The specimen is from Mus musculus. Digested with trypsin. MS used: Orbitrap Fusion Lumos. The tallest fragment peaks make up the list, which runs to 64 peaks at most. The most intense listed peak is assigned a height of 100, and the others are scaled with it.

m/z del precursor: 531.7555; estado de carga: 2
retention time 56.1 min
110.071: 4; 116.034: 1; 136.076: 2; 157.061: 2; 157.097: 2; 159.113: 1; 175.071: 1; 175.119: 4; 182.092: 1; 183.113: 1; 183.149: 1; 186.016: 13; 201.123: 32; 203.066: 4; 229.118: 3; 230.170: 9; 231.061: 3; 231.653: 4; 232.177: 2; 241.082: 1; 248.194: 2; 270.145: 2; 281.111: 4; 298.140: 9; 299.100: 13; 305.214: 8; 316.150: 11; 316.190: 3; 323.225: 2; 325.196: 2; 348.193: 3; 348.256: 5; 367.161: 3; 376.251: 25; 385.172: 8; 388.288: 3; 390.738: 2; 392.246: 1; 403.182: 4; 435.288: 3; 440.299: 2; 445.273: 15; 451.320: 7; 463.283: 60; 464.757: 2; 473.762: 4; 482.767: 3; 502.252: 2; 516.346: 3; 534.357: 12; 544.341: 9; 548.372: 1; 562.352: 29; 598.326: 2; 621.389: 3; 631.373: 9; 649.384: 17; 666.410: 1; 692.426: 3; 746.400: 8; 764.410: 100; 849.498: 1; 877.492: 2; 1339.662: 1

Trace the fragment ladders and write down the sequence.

The precursor at m/z 531.7555 with charge 2+ has a neutral mass of 1061.496 Da.

b series from the N-terminal end, starting value H+ (1.007):
b1 376.251: +375.244 = A with the terminal +304.21
b2 463.283: +87.032 = S
b3 562.352: +99.069 = V
b4 649.384: +87.032 = S
b5 764.410: +115.026 = D
b6 877.492: +113.082 = L/I
Beyond the last b ion, up to the whole peptide (MH+, less water): 167.00 = S(+79.97)

The peptide matched here is [TMTpro]-ASVSDLS[Phospho]; its mass is calculated as 1061.497 Da. Telling L from I takes more than these masses.

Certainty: 99%
Ions assigned:
  175.071 internal SD-CO
  186.016 y1
  201.123 y2-H3PO4
  203.066 internal SD
  229.118 internal DL
  299.100 y2
  305.214 cleaved tag
  316.150 y3-H3PO4
  348.256 a1
  376.251 b1
  403.182 y4-H3PO4
  435.288 a2
  445.273 b2-H2O
  463.283 b2
  482.767 parent-H3PO4^2+
  502.252 y5-H3PO4
  534.357 a3
  544.341 b3-H2O
  562.352 b3
  621.389 a4
  631.373 b4-H2O
  649.384 b4
  746.400 b5-H2O
  764.410 b5
  849.498 a6
  877.492 b6